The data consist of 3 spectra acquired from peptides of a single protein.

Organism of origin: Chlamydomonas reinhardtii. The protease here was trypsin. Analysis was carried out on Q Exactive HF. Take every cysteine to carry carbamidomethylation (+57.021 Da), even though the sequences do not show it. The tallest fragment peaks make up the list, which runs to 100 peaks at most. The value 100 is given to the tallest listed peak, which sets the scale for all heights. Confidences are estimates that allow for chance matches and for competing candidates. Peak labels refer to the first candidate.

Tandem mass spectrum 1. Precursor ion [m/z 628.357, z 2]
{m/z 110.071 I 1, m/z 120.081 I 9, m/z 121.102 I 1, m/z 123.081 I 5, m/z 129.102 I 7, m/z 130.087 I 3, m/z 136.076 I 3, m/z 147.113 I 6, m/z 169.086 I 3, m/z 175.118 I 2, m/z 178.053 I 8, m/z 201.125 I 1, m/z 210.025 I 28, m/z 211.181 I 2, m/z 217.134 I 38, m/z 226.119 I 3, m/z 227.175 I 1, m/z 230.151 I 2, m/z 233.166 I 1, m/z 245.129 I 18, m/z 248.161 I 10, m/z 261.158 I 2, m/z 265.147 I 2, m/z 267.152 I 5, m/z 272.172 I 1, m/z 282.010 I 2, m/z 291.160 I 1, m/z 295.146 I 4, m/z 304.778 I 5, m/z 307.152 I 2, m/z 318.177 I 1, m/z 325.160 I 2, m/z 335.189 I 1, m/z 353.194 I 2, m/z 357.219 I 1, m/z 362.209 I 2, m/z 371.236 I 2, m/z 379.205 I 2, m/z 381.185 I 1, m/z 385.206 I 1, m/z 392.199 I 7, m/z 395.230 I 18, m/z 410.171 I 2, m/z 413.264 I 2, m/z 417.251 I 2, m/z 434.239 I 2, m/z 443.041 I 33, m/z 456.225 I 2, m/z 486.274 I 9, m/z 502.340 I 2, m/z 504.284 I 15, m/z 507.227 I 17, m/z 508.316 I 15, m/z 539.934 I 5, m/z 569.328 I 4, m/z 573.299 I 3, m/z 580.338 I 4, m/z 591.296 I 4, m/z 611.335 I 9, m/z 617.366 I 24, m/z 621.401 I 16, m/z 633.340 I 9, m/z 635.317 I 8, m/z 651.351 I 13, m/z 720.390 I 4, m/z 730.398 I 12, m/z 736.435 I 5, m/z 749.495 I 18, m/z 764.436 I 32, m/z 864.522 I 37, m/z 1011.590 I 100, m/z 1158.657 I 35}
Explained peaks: 1011.59 y8, 217.13 a2, 864.52 y7, 1158.66 y9, 395.23 y3, 245.13 b2, 749.50 y6, 507.23 b4, 621.40 y5, 504.28 int FDKL, 508.32 y4, 730.40 b6-H2O, 248.16 y2, 120.08 F immonium, 635.32 b5, 129.10 y1-H2O, 392.20 b3, 147.11 y1, 267.15 int FF-CO, 295.15 int FF, 130.09 y1-NH3, 502.34 int KLLF, 230.15 y2-H2O, 410.17 int FFD, 362.21 int LFT, 227.18 int LL
Sequence: PFFDKLLFTK
ID confidence: almost certain
Next best: none

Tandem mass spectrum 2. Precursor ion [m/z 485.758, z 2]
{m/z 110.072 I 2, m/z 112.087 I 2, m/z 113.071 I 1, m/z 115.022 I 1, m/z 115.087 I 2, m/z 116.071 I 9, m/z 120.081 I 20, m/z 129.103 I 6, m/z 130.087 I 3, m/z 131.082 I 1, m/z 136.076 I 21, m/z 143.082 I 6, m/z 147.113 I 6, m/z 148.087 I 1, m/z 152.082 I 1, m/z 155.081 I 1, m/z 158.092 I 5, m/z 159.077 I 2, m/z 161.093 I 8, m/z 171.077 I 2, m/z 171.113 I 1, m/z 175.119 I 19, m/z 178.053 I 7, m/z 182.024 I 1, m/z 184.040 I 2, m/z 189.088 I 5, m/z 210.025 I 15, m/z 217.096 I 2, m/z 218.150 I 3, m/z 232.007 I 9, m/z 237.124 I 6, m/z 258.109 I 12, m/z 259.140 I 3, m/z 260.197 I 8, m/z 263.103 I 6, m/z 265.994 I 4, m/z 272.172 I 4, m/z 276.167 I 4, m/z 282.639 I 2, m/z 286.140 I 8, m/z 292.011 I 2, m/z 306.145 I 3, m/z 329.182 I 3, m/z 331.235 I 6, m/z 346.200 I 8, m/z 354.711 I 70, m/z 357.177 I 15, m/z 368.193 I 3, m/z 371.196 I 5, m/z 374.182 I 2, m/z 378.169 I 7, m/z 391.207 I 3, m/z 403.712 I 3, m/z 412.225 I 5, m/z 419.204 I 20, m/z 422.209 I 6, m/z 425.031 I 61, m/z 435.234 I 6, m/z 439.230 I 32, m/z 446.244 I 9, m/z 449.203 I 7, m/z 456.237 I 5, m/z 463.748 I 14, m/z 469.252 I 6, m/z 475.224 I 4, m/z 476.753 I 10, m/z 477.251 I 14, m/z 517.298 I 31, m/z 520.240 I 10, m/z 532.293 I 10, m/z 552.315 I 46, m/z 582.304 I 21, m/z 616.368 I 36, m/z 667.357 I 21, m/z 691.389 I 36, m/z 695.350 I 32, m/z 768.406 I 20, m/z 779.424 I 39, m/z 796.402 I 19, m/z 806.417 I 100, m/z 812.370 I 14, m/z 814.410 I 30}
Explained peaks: 806.42 y6-NH3, 354.71 y5^2, 552.32 y4, 691.39 y5-NH3, 695.35 b5, 439.23 y3, 136.08 Y immonium, 667.36 a5, 768.41 a6, 419.20 b3, 120.08 F immonium, 175.12 y1, 796.40 b6, 477.25 precursor-NH3^2, 476.75 precursor-H2O^2, 532.29 b4, 346.20 y5-NH3^2, 263.10 b2, 158.09 y1-NH3, 412.23 y6^2, 276.17 y2, 403.71 y6-NH3^2, 391.21 a3, 259.14 y2-NH3, 112.09 R-NH3 immonium
Sequence: FDRIYTR
ID confidence: almost certain
Next best: none

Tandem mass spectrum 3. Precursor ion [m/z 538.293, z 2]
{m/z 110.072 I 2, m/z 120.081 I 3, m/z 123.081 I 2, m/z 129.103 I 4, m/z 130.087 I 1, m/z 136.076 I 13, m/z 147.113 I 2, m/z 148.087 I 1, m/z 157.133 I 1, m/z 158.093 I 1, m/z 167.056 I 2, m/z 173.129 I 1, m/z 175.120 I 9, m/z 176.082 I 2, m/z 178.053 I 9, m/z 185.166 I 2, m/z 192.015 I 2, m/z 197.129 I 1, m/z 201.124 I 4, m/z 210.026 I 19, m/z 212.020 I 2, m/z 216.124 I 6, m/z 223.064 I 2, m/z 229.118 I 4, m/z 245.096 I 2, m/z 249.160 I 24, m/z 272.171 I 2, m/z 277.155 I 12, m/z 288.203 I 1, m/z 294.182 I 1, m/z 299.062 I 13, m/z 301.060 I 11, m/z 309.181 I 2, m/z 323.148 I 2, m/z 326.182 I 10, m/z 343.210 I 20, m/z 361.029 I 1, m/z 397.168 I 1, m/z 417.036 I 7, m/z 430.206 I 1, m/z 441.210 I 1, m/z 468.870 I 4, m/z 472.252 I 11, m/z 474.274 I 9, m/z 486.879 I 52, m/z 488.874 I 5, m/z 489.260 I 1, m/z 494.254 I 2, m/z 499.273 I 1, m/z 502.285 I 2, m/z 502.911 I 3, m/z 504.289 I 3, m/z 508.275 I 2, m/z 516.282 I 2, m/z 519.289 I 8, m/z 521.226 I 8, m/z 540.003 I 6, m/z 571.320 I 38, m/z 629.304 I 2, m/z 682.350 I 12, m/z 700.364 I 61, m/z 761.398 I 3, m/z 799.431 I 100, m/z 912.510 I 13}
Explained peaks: 799.43 y7, 700.36 y6, 571.32 y5, 249.16 a2, 343.21 y3, 912.51 y8, 136.08 Y immonium, 682.35 y6-H2O, 277.16 b2, 472.25 y4, 326.18 y3-NH3, 175.12 y1, 229.12 int VE, 201.12 int VE-CO, 158.09 y1-NH3
Sequence: YLVEVEPAR
ID confidence: almost certain
Next best: none

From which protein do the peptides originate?
Long-chain-fatty-acid--CoA ligase (CHLRE_13g566650v5, A0A2K3CZB0).

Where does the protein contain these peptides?
YLVEVEPAR (9-17), FDRIYTR (327-333), PFFDKLLFTK (371-380).

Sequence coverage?
4% of the protein: 26 of 686 residues.